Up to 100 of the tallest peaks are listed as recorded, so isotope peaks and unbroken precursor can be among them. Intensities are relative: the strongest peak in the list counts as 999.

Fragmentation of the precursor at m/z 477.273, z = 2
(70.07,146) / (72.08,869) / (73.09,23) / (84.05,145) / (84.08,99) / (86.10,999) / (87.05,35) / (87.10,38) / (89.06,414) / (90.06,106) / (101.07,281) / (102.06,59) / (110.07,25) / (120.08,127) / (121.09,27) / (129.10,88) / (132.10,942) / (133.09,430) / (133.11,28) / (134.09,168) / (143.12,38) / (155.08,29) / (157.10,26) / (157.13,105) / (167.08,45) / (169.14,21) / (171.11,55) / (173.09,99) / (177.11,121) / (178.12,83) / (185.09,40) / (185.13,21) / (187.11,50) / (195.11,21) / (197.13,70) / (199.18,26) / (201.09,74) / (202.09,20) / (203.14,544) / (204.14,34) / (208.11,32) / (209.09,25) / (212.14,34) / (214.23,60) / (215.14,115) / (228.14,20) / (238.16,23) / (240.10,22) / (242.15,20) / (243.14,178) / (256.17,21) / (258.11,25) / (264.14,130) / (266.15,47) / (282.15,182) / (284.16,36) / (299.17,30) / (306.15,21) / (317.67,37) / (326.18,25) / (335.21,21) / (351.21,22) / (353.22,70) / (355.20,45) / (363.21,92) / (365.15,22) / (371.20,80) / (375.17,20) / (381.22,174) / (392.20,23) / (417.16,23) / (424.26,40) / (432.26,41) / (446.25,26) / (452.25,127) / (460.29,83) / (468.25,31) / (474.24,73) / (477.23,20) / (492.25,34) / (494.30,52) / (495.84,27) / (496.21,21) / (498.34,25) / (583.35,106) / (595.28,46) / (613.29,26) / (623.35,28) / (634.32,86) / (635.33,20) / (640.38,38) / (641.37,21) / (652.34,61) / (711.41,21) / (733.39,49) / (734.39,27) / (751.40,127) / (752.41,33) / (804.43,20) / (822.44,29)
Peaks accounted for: 132.10 -> y1, 203.14 -> y2, 583.35 -> y6, 711.41 -> y7, 243.14 -> b2, 371.20 -> b3, 468.25 -> b4, 652.34 -> b6, 751.40 -> b7, 822.44 -> b8, 185.13 -> y2-H2O, 634.32 -> b6-H2O, 733.39 -> b7-H2O, 804.43 -> b8-H2O, 215.14 -> a2, 143.12 -> internal VA-CO, 157.10 -> internal PS-CO, 167.08 -> internal PS-H2O, 171.11 -> internal VA, 185.09 -> internal PS, 187.11 -> internal SV, 195.11 -> internal PP, 240.10 -> internal EQ-H2O, 258.11 -> internal EQ, 264.14 -> internal PPS-H2O, 266.15 -> internal PSV-H2O, 282.15 -> internal PPS, 284.16 -> internal PSV, 355.20 -> internal PSVA, 381.22 -> internal PPSV, 452.25 -> internal PPSVA, 70.07 -> imm P, 72.08 -> imm V, 84.05 -> imm E-H2O, 86.10 -> imm L/I, 101.07 -> imm Q, 102.06 -> imm E, 73.09 -> imm V isotope, 87.10 -> imm L/I isotope, 133.11 -> y1 isotope, 204.14 -> y2 isotope, 635.33 -> b6-H2O isotope, 734.39 -> b7-H2O isotope, 752.41 -> b7 isotope
Best hit: LEQPPSVAL, probability 99%
Modified residues: none
Molecular formula: C43H72N10O14
Monoisotopic mass: 952.5229 Da
Intensity explained: 64%
Source protein: Nuclear factor of activated T-cells, cytoplasmic 1 (NFATC1, O95644)
Location: 340-348
Measured neutral mass: 952.531 Da
Order not fixed by the main ion series: L1-E2, P5-S6

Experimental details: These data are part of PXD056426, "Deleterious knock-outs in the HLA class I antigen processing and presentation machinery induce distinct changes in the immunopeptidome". Species: Homo sapiens. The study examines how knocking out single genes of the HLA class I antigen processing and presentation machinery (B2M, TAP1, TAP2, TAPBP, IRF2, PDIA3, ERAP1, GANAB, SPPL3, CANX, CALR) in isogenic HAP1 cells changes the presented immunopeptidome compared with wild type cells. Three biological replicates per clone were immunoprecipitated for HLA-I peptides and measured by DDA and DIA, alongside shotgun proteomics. Sample conditions: strain: HAP1; material: cultured cells; extract: HLA class I immunopeptides (W6/32 immunoprecipitation). Note that the peptides were measured with no protease digestion. Which instrument and fragmentation? Q Exactive HF and HCD.